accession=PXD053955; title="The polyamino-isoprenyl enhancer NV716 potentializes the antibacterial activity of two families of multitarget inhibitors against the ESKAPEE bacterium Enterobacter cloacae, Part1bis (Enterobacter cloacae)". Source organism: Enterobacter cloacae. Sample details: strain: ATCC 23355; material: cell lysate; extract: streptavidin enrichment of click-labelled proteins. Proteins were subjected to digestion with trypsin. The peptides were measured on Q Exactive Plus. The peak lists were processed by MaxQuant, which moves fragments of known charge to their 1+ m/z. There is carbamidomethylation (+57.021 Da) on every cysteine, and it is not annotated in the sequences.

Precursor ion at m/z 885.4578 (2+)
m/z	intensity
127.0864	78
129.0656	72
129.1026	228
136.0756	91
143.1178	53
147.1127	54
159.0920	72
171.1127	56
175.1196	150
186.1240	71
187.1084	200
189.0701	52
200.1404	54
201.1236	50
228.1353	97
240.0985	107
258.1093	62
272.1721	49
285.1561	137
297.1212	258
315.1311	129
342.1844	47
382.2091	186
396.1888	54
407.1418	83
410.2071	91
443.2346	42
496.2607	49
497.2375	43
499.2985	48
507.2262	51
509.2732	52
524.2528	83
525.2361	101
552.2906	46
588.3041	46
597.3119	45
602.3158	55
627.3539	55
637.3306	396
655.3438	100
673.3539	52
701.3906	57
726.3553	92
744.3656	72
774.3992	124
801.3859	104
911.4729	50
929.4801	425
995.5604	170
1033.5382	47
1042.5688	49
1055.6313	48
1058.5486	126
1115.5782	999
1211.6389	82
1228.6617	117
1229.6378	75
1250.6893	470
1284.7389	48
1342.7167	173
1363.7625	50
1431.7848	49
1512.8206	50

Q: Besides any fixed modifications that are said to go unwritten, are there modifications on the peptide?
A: No reportable modification.

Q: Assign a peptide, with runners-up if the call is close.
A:
* EQGLNLPMITATEGKPA | confident, 99%

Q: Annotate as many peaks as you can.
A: 187.1084 [y2], 602.3158 [y6], 673.3539 [y7], 774.3992 [y8], 1115.5782 [y11], 1228.6617 [y12], 1342.7167 [y13], 1512.8206 [y15], 258.1093 [b2], 315.1311 [b3], 655.3438 [b6], 1211.6389 [y12-NH3], 240.0985 [b2-H2O], 297.1212 [b3-H2O], 410.2071 [b4-H2O], 524.2528 [b5-H2O], 525.2361 [b5-NH3], 637.3306 [b6-H2O], 627.3539 [a6], 143.1178 [int(GL-CO)], 171.1127 [int(GL)], 186.1240 [int(GK)], 200.1404 [int(LN-CO)], 228.1353 [int(LN)], 285.1561 [int(GLN)], 342.1844 [int(LPM)], 443.2346 [int(PMIT)]